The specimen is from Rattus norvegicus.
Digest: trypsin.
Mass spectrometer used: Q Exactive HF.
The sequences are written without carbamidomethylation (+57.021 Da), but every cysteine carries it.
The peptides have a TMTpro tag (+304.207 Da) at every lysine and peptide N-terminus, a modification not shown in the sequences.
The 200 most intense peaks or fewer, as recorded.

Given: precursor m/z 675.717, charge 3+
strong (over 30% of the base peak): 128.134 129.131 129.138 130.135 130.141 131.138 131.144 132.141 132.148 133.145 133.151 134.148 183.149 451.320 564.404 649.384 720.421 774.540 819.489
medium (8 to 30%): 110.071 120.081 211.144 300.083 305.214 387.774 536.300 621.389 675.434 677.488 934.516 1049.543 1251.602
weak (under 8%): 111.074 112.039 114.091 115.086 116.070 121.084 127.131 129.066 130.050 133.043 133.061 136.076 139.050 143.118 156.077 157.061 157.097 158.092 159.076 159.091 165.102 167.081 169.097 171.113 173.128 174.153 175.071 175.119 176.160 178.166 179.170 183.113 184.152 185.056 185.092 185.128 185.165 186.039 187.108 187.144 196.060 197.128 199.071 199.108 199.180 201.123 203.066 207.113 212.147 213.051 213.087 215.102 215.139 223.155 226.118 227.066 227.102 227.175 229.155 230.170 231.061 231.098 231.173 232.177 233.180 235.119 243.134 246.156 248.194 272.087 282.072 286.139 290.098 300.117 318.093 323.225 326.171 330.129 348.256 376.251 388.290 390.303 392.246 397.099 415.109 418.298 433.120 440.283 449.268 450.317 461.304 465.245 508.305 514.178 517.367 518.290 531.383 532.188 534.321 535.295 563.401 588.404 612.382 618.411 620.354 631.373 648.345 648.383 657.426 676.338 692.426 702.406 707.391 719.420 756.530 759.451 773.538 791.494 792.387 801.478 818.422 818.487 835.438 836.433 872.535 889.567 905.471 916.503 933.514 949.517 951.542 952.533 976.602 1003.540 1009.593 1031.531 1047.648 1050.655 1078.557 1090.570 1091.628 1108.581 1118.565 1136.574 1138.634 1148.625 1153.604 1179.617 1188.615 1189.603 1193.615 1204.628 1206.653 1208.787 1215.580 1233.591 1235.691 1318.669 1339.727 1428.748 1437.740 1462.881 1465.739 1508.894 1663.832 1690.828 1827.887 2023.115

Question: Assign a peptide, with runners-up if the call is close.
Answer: SGSLAVDN[+0.9840]SDPILK
ID confidence: 99%

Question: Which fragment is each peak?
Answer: b5+ = 720.421 | y2+ = 564.404 | y1+ = 451.320 | y4+ = 774.540 | b4+ = 649.384 | reporter ion = 128.134 | int PI-CO = 183.149 | reporter ion = 130.141 | reporter ion = 130.135 | b6+ = 819.489 | reporter ion = 131.138 | reporter ion = 129.131 | reporter ion = 133.145 | reporter ion = 134.148 | reporter ion = 131.144 | reporter ion = 129.138 | reporter ion = 132.148 | reporter ion = 132.141 | reporter ion = 133.151 | b10+ = 1251.602 | b3+ = 536.300 | b7+ = 934.516 | y3+ = 677.488 | int PI = 211.144 | y4++ = 387.774 | a4+ = 621.389 | intact tag = 305.214 | b8+ = 1049.543 | int DN[+0.9840]S-H2O = 300.083 | b4-H2O+ = 631.373 | int DN[+0.9840]SD = 433.120 | b10-H2O+ = 1233.591 | int DN[+0.9840] = 231.061 | b3-H2O+ = 518.290 | y5+ = 889.567 | b1+ = 392.246 | a5+ = 692.426 | int DN[+0.9840]S = 318.093 | int N[+0.9840]S-H2O = 185.056 | b9+ = 1136.574 | int N[+0.9840]S = 203.066 | a6+ = 791.494 | int DP-CO = 185.092 | int DP = 213.087 | y5-NH3+ = 872.535 | int DPI = 326.171 | int VD = 215.102 | int AV-CO = 143.118 | b2+ = 449.268 | int AVD = 286.139 | int AV = 171.113 | b9-H2O+ = 1118.565 | y8+ = 1206.653 | a3+ = 508.305 | int VDN[+0.9840] = 330.129 | int PI-CO 13C = 184.152 | b5-H2O+ = 702.406 | y6+ = 976.602 | y7+ = 1091.628 | int N[+0.9840]S-CO = 175.071 | int IL-CO = 199.180 | y4-H2O+ = 756.530 | a9+ = 1108.581 | reporter ion = 127.131 | int PI 13C = 212.147 | int VD-CO = 187.108 | int SDP = 300.117 | b7-H2O+ = 916.503 | b8-H2O+ = 1031.531 | int IL = 227.175 | int LA = 185.128 | b6-H2O+ = 801.478 | int SL-CO = 173.128 | int SL = 201.123 | int SL-H2O = 183.113